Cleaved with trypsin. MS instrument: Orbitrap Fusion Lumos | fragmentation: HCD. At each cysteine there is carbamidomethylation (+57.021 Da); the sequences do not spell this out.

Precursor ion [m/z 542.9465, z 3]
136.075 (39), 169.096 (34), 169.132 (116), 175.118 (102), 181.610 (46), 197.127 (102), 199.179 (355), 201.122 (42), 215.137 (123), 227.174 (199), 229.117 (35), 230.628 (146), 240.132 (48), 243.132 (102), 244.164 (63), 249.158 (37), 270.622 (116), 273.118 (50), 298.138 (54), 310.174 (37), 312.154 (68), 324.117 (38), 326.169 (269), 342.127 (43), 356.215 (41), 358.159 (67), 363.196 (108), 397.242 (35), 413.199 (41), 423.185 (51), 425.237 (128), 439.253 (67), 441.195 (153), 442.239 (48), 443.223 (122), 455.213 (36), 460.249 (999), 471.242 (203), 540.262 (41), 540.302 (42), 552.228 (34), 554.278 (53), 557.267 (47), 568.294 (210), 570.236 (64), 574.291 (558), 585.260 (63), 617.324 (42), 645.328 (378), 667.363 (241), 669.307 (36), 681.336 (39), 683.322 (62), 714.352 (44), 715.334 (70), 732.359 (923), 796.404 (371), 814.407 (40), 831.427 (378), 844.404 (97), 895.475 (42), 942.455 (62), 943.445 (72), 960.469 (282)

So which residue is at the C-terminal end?
R = arginine.

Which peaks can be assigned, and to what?
175.118 -> y(1); 363.196 -> y(3); 460.249 -> y(4); 230.628 -> y(4)++; 574.291 -> y(5); 645.328 -> y(6); 732.359 -> y(7); 831.427 -> y(8); 960.469 -> y(9); 227.174 -> b(2); 356.215 -> b(3); 471.242 -> b(4); 568.294 -> b(5); 667.363 -> b(6); 796.404 -> b(7); 895.475 -> b(8); 442.239 -> y(4)-H2O; 443.223 -> y(4)-NH3; 557.267 -> y(5)-NH3; 714.352 -> y(7)-H2O; 715.334 -> y(7)-NH3; 814.407 -> y(8)-NH3; 942.455 -> y(9)-H2O; 943.445 -> y(9)-NH3; 199.179 -> a(2); 540.302 -> a(5); 169.132 -> internal PV-CO; 197.127 -> internal PV; 201.122 -> internal VE-CO; 215.137 -> internal LE-CO; 229.117 -> internal VE; 243.132 -> internal LE; 273.118 -> internal SAN; 312.154 -> internal DPV; 324.117 -> internal EDP-H2O; 326.169 -> internal PVE; 342.127 -> internal EDP; 358.159 -> internal LED; 425.237 -> internal PVEV; 441.195 -> internal EDPV; 455.213 -> internal LEDP

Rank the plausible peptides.
LLEDPVEVSANPSTR (0.99)

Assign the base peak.
m/z 460.249 is due to y(4), that is, the last 4 residues (PSTR), charge 1+.